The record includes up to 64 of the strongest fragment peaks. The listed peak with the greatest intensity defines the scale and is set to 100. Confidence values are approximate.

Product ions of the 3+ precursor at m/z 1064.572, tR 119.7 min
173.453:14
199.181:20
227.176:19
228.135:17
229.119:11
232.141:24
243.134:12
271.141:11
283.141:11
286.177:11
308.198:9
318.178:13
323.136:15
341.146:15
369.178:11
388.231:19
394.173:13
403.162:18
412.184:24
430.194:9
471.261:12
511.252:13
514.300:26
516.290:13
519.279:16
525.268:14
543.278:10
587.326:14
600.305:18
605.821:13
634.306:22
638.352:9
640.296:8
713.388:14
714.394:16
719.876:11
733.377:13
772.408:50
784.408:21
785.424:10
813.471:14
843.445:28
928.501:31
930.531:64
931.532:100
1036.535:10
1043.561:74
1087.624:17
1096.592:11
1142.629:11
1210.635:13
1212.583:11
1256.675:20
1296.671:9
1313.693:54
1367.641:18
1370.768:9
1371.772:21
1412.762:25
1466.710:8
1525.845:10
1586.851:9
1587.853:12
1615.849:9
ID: ILEETKVDPANIDEVIVGNVLSAGQAQGVGR 99%
PTMs: none
Molecular formula: C137H231N39O48
Intensity explained: 47%
Cleavages seen: 18 of 30
Source protein: Acetyl-CoA C-acetyltransferase (atoB, D5RE94)
Position in protein: 37-67
Precursor neutral mass: 3190.694 Da
Order not shown by the fragments: E3-V7, P9-A10, I12-D13, E14-V15, L21-S22, G24-Q25, G28-V29, G30-R31
Ions assigned: {"232.14": "y2", "388.23": "y4", "516.29": "y5", "587.33": "y6", "772.41": "y8", "843.45": "y9", "1043.56": "y11", "1142.63": "y12", "1256.68": "y13", "1313.69": "y14", "1412.76": "y15", "1525.85": "y16", "227.18": "b2", "813.47": "b7", "928.50": "b8", "1096.59": "b10", "1210.64": "b11", "605.82": "b11^2", "719.88": "b13^2", "1296.67": "y14-NH3", "199.18": "a2", "228.14": "internal NI", "229.12": "internal ID", "243.13": "internal LE", "271.14": "internal VGN", "283.14": "internal PAN", "511.25": "internal PANID", "640.30": "internal PANIDE"}

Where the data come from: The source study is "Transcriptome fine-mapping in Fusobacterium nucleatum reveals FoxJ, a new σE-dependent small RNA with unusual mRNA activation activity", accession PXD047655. The analysed material came from Fusobacterium nucleatum subsp. nucleatum ATCC 23726. Sample conditions: strain: ATCC 23726; material: cells; genome: NZ_CP028109.1. The digest was prepared with trypsin. Precursors were fragmented using HCD; instrument: Orbitrap Fusion.